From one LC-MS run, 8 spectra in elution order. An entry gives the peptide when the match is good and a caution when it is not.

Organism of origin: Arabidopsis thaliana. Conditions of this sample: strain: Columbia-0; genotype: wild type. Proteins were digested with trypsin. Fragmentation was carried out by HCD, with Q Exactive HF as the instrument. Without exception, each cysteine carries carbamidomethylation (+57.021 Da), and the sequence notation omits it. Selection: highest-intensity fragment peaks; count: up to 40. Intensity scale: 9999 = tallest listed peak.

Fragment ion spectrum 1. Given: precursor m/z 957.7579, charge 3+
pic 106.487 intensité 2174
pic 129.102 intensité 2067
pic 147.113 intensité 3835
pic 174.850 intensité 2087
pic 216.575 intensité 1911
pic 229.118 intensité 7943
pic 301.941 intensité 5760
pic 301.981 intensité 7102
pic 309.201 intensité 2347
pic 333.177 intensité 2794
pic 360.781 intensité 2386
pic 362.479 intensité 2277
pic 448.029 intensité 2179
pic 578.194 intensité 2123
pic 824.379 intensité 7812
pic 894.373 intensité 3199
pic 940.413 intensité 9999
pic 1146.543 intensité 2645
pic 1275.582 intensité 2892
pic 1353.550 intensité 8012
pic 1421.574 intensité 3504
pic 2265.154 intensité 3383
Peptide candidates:
* VETLDHEPPQEQISNGNSNGNGM(ox)EEK with an M+2 precursor | probable
Monoisotopic mass: 2868.2468 Da
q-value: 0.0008
Fragment annotation: 129.102 = y1-H2O, 147.113 = y1, 229.118 = b2, 824.379 = b7, 894.373 = y8, 1146.543 = b10, 1275.582 = b11

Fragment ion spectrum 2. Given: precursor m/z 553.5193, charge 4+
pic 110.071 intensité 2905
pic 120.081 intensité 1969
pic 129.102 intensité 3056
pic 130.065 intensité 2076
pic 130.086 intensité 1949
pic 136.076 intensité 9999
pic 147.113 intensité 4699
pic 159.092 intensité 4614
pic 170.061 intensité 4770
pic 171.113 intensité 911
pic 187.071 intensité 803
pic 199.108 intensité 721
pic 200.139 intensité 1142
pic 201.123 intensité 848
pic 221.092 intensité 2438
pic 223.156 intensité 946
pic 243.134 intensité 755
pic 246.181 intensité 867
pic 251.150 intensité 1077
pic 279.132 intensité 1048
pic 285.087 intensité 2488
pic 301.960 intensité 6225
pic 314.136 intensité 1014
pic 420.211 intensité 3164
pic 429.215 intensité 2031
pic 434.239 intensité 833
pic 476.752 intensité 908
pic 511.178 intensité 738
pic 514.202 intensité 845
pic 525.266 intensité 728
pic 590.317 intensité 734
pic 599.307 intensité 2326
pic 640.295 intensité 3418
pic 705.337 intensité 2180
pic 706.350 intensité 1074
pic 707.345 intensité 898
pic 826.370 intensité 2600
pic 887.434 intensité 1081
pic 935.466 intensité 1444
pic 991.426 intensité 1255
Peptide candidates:
* HIPHAEATLPTDTWDQSYK with an M+1 precursor | probable
Monoisotopic mass: 2209.0440 Da
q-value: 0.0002
Fragment annotation: 110.071 = imm(H), 129.102 = y1-H2O, 130.086 = y1-NH3, 136.076 = imm(Y), 147.113 = y1, 159.092 = imm(W), 199.108 = y3++, 223.156 = a2, 243.134 = b4++, 251.150 = b2, 314.136 = internal PTD, 420.211 = b8-H2O++, 429.215 = b8++, 476.752 = b9-H2O++, 525.266 = y4, 640.295 = y5, 826.370 = y6

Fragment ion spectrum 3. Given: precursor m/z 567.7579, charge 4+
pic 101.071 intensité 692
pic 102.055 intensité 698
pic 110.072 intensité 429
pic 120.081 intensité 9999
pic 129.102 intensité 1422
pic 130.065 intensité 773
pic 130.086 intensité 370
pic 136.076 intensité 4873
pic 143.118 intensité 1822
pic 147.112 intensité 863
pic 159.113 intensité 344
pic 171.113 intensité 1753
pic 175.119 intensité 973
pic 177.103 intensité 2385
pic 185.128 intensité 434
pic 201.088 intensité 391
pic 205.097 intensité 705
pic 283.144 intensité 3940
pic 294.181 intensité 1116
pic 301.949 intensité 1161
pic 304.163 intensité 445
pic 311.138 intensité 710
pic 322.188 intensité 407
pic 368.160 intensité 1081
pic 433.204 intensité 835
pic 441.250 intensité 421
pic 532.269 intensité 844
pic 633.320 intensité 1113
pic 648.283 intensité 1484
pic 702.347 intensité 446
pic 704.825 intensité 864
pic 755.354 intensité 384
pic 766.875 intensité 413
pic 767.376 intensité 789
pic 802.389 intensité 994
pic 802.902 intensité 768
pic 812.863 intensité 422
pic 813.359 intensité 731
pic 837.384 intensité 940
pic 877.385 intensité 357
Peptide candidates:
* FYGFQDTLCDDRGNHFFK with an M+1 precursor | probable
Monoisotopic mass: 2265.9902 Da
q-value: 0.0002
Fragment annotation: 101.071 = imm(Q), 110.072 = imm(H), 120.081 = imm(F), 129.102 = y1-H2O, 130.086 = y1-NH3, 136.076 = imm(Y), 147.112 = y1, 177.103 = internal GF-CO, 205.097 = internal GF, 283.144 = a2, 294.181 = y2, 311.138 = b2, 368.160 = b3, 441.250 = y3, 648.283 = y10++, 704.825 = y11++, 755.354 = y12++, 812.863 = y13++, 813.359 = y13++ iso1

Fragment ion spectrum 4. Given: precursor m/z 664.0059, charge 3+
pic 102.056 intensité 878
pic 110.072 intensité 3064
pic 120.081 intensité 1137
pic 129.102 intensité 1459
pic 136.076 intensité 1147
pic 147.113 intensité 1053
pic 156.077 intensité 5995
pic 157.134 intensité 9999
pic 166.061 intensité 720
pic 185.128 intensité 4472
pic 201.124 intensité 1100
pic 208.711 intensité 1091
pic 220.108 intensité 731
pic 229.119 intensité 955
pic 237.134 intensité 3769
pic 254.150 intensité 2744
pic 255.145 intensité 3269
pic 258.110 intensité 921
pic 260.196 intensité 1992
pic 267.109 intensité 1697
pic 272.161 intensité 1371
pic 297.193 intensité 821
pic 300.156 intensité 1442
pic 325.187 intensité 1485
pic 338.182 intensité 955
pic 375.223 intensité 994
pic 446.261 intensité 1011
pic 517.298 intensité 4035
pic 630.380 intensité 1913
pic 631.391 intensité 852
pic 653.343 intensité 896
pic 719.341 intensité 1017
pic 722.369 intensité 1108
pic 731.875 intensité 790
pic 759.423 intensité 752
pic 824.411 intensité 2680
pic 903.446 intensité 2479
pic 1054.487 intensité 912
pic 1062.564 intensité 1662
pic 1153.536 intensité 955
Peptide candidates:
* ALSAPIFHVNGDDVEAVVH | probable
Monoisotopic mass: 1988.9956 Da
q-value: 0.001
Fragment annotation: 102.056 = imm(E), 110.072 = imm(H), 120.081 = imm(F), 156.077 = y1, 157.134 = a2, 185.128 = b2, 201.124 = internal LS, 229.119 = internal VE, 237.134 = y2-H2O, 254.150 = b3-H2O, 255.145 = y2, 272.161 = b3, 300.156 = internal VEA, 325.187 = b4-H2O, 719.341 = y13++, 824.411 = y15++, 903.446 = y17++, 1054.487 = y10

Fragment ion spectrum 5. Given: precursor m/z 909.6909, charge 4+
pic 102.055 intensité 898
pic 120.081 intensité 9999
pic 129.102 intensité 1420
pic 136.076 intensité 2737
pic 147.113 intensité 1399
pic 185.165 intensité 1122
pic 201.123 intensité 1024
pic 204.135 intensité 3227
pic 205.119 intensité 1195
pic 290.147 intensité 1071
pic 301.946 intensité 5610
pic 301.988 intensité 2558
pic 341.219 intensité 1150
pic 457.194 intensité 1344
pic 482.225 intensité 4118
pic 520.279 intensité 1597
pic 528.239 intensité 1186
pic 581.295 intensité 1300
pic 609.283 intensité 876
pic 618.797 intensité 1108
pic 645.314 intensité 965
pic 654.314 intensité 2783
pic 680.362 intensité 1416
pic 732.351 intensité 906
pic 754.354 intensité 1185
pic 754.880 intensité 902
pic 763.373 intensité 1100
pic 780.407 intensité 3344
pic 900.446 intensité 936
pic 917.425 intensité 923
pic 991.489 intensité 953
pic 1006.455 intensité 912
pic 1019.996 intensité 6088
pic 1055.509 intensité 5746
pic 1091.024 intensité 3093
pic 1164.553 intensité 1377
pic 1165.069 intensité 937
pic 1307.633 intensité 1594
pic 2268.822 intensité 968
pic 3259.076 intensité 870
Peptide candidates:
* TSLPHMLPTEEAFAAGCSALGIDNKDEVVVYDGK with an M+1 precursor | probable
Monoisotopic mass: 3633.7331 Da
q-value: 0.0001
Fragment annotation: 102.055 = imm(E), 120.081 = imm(F), 129.102 = y1-H2O, 136.076 = imm(Y), 147.113 = y1, 201.123 = internal SL, 204.135 = y2, 457.194 = internal PTEE, 482.225 = y4, 581.295 = y5, 618.797 = b11++, 645.314 = b12-H2O++, 654.314 = b12++, 680.362 = y6, 763.373 = b14++, 780.407 = b7, 991.489 = y18++, 1019.996 = y19++, 1055.509 = y20++, 1091.024 = y21++, 1164.553 = y22++, 1307.633 = b12

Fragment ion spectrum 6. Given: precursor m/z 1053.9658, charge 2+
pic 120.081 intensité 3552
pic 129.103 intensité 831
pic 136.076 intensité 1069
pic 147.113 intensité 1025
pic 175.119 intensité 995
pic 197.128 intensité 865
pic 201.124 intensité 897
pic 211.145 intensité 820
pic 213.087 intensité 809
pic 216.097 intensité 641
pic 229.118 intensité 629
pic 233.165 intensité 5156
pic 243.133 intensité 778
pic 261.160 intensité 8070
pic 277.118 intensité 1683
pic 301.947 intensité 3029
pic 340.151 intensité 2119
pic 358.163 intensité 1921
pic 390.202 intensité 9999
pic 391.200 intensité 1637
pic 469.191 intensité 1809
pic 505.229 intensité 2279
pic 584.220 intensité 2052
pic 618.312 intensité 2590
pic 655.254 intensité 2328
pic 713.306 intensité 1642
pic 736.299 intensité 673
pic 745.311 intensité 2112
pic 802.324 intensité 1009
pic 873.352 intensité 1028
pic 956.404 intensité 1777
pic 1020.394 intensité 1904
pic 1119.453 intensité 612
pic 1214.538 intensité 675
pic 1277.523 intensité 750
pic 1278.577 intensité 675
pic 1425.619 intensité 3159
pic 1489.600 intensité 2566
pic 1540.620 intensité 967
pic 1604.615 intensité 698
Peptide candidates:
* LFEIDPDGTVM(ox)AFADMM(diox)R | uncertain
* LFEIDPDGTVM(ox)AFADM(diox)MR | uncertain
The peaks do not settle the modification site.
Fragment annotation (top candidate): 120.081 = imm(F), 175.119 = y1, 201.124 = internal TV, 213.087 = internal DP, 229.118 = internal ID, 233.165 = a2, 243.133 = internal EI, 261.160 = b2, 277.118 = internal FE, 340.151 = internal EID-H2O, 358.163 = internal EID, 390.202 = b3, 469.191 = y3, 505.229 = internal FEID, 584.220 = y4, 618.312 = b5, 655.254 = y5, 713.306 = y13-CH4SO++, 736.299 = y13-H2O++, 745.311 = y13++, 802.324 = y6, 873.352 = y7, 1020.394 = y8, 1119.453 = y9, 1277.523 = y11, 1425.619 = y13-CH4SO, 1489.600 = y13, 1604.615 = y14

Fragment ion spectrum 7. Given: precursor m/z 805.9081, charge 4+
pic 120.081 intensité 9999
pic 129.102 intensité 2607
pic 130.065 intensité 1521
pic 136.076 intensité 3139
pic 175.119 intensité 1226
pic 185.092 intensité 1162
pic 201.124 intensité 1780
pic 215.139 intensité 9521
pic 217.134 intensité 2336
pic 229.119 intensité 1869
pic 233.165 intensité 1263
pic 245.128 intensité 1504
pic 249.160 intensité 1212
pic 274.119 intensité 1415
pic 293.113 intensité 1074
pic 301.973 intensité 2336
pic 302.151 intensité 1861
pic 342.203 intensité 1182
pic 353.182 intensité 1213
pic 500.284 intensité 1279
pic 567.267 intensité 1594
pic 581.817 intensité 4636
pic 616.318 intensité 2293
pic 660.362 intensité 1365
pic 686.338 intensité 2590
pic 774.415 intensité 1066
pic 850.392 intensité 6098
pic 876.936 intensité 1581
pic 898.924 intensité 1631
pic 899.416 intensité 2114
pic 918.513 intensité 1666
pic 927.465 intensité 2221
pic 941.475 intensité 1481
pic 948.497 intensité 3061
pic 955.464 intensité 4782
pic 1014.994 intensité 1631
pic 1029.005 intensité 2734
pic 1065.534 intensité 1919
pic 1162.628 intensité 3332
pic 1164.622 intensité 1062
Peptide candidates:
* HVEHLPLDAHANSYDPLFPFGFGLNSKPV with an M+2 precursor | probable
Monoisotopic mass: 3217.5985 Da
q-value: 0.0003
Fragment annotation: 120.081 = imm(F), 136.076 = imm(Y), 201.124 = internal VE-CO, 215.139 = y2, 217.134 = internal FP-CO, 229.119 = internal VE, 245.128 = internal FP, 302.151 = internal PFG, 567.267 = b15+++, 581.817 = y11++, 616.318 = b5, 686.338 = b18+++, 850.392 = b15++, 898.924 = b16++, 918.513 = y9, 941.475 = b8, 955.464 = b17++, 1029.005 = b18++, 1162.628 = y11

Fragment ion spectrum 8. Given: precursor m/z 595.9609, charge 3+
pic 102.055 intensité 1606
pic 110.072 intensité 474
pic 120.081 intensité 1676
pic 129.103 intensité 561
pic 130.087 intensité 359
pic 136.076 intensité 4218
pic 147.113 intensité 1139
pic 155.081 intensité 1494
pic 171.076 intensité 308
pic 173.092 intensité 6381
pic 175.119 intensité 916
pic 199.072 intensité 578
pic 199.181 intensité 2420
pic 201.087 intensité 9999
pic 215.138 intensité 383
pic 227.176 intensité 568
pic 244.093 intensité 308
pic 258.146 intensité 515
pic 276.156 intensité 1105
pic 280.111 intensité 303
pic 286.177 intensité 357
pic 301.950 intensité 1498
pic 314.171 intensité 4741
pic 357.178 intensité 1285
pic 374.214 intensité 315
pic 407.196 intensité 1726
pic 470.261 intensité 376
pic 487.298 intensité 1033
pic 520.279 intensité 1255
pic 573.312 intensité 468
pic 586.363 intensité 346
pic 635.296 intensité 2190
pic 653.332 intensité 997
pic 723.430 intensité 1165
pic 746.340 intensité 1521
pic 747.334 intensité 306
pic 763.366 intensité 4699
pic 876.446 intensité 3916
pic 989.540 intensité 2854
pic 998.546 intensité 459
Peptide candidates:
* ESVYCFFQHVLAQR with an M+2 precursor | secure
Monoisotopic mass: 1782.8512 Da
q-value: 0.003
Fragment annotation: 102.055 = a1, 110.072 = imm(H), 120.081 = imm(F), 136.076 = imm(Y), 175.119 = y1, 199.072 = b2-H2O, 374.214 = y3, 487.298 = y4, 573.312 = y9++, 586.363 = y5, 653.332 = y10++, 723.430 = y6, 998.546 = y8